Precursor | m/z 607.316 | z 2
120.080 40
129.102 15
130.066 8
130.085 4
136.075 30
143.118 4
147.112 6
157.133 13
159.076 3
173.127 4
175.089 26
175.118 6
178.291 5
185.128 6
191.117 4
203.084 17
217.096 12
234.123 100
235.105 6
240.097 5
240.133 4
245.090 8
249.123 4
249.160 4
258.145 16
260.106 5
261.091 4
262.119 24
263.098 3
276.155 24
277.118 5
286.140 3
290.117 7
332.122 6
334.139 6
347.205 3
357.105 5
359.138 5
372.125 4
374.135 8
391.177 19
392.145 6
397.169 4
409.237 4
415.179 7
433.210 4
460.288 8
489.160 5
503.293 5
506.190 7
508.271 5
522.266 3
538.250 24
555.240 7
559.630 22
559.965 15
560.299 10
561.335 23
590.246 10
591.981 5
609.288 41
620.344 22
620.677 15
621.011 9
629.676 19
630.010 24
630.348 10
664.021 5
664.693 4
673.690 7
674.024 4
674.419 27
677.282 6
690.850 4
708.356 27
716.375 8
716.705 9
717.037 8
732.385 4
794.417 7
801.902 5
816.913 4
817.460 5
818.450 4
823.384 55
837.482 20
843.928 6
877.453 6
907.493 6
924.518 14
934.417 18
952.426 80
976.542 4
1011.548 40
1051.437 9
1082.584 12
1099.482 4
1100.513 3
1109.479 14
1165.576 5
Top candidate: MASSYLTLTAR (99%)
Modifications: none
Molecular formula: C52H88N14O17S
Theoretical neutral mass: 1212.6173 Da
Share of listed intensity explained: 22%
Cleavages seen: 9 of 10
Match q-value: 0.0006
Cleavage: one end was not made by the enzyme
Order not shown by the fragments: T9-A10
Peak annotations:
Imm-Y	136.075
a(2)	175.089
y(1)	175.118
b(2)	203.084
a(3)	262.119
b(3)	290.117
y(3)	347.205
b(4)-H2O	359.138
y(4)	460.288
y(5)	561.335
y(6)	674.419
y(7)	837.482
y(8)-NH3	907.493
y(8)	924.518
y(9)	1011.548
y(10)	1082.584

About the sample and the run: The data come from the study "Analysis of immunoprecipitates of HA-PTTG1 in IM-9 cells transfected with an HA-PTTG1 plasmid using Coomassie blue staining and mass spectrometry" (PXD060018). Origin (species): Homo sapiens. Sample conditions: strain: IM-9; material: cells; genotype: overexpression of HA-PTTG1; treatment: anti-HA immunoprecipitation (bait HA-PTTG1); extract: anti-HA agarose immunoprecipitate, SDS-PAGE gel bands. Proteins were subjected to digestion with trypsin. The mass spectrometer used was LTQ Orbitrap, with HCD as the fragmentation method.